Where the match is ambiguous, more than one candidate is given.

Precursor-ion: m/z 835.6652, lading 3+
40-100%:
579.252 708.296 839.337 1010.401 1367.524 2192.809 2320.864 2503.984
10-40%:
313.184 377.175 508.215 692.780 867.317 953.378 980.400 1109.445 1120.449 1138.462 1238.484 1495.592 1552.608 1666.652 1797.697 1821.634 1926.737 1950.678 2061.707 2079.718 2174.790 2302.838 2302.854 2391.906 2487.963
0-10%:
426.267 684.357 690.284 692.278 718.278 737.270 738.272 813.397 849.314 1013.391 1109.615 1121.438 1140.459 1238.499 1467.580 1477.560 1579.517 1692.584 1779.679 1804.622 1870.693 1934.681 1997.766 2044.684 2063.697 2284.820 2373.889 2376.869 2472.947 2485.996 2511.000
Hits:
- IAQLEEELEEEQGNM[Oxidation]EAMSDR + a calcium ion in place of two protons (+37.947 Da) (site open) 90%
Fragment matches:
- 708.296: y6
- 579.252: y5
- 2192.809: y18
- 2320.864: y19
- 2391.906: y20
- 2079.718: y17
- 508.215: y4
- 2061.707: y17-H2O
- 2302.854: y19-H2O
- 377.175: y3
- 2174.790: y18-H2O
- 313.184: b3
- 1950.678: y16
- 1797.697: b15
- 1926.737: b16
- 1821.634: y15
- 1692.584: y14
- 690.284: y6-H2O
- 2373.889: y20-H2O
- 426.267: b4
- 684.357: b6
- 1579.517: y13
- 1997.766: b17
- 813.397: b7
- 1779.679: b15-H2O
- 1804.622: y15-NH3

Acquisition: Species: Mus musculus. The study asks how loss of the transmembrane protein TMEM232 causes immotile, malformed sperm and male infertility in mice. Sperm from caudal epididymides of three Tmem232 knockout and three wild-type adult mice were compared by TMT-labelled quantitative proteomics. Sample conditions: material: sperm from caudal epididymis; time: 8 weeks old; multiplexed genotypes: Tmem232 knockout and wild type. Digest: trypsin. Instrument of acquisition: timsTOF Pro. Fragments with a clear isotope pattern were recalculated as singly charged ions.